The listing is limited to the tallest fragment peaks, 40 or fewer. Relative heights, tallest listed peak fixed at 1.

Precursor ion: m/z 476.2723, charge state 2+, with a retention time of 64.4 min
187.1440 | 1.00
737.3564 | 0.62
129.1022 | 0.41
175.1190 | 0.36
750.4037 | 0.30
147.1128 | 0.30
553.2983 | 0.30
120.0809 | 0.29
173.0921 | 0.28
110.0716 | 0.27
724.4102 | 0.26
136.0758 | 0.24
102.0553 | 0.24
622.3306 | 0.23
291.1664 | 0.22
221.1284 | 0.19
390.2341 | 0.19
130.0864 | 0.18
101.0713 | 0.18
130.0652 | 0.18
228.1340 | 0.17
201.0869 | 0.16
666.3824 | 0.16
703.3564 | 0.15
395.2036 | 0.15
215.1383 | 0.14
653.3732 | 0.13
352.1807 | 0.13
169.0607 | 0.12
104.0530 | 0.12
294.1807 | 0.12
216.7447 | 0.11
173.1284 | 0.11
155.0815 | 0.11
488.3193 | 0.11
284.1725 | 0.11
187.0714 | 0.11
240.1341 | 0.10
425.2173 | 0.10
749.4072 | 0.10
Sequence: QAVHELVR (confidence 0.60); or TAKLQDFK with an M+1 precursor (confidence 0.10); or another sequence or form (confidence 0.30)
The fragments do not clearly separate these candidates.
Measured neutral mass: 950.530 Da
Interpreted peaks (first sequence):
y1+	175.12
y5+	653.37
a1+	101.07
immonium E	102.06
immonium H	110.07

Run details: Source species: Homo sapiens. Sample details: material: brain tissue; clinical group: idiopathic Parkinson's disease. The sample was digested using trypsin. For these measurements the instrument was Q Exactive HF and fragmentation was done by HCD.